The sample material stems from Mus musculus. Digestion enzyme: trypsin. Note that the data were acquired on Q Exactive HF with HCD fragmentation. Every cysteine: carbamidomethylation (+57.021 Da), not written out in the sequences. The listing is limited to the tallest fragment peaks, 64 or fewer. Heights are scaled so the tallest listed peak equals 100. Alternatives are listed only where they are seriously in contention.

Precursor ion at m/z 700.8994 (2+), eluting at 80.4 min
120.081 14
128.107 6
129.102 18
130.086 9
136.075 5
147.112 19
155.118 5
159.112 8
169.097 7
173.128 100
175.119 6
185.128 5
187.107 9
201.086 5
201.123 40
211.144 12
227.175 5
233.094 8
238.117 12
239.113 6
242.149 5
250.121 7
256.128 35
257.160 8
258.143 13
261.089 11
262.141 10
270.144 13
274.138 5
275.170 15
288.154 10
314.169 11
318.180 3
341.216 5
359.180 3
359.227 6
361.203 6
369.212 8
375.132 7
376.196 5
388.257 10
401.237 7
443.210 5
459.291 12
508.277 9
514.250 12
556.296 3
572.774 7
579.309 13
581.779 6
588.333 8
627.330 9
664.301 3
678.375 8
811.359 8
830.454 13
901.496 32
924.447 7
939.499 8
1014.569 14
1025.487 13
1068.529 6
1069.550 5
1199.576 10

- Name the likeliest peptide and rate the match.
  * VSSLLAELEAIQK - almost certain, 99%

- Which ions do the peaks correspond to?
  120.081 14 ?
128.107 6 ?
129.102 18 y1-H2O
130.086 9 y1-NH3
136.075 5 ?
147.112 19 y1
155.118 5 ?
159.112 8 a2
169.097 7 b2-H2O
173.128 100 ?
175.119 6 ?
185.128 5 ?
187.107 9 b2
201.086 5 ?
201.123 40 ?
211.144 12 ?
227.175 5 ?
233.094 8 ?
238.117 12 ?
239.113 6 ?
242.149 5 ?
250.121 7 ?
256.128 35 b3-H2O
257.160 8 y2-H2O
258.143 13 y2-NH3
261.089 11 ?
262.141 10 ?
270.144 13 internal SSL-H2O
274.138 5 b3
275.170 15 y2
288.154 10 internal SSL
314.169 11 internal LAE
318.180 3 ?
341.216 5 ?
359.180 3 ?
359.227 6 ?
361.203 6 ?
369.212 8 b4-H2O
375.132 7 ?
376.196 5 ?
388.257 10 y3
401.237 7 internal SSLL
443.210 5 internal AELE
459.291 12 y4
508.277 9 ?
514.250 12 ?
556.296 3 ?
572.774 7 ?
579.309 13 ?
581.779 6 ?
588.333 8 y5
627.330 9 ?
664.301 3 ?
678.375 8 ?
811.359 8 ?
830.454 13 y7
901.496 32 y8
924.447 7 ?
939.499 8 ?
1014.569 14 y9
1025.487 13 ?
1068.529 6 ?
1069.550 5 ?
1199.576 10 ?
Probable second peptide in the scan: TVMENFVAFVDK (2+), giving 201.12 is b2, 508.28 is y4, 579.31 is y5, 678.38 is y6, 1068.53 is y9, 1199.58 is y10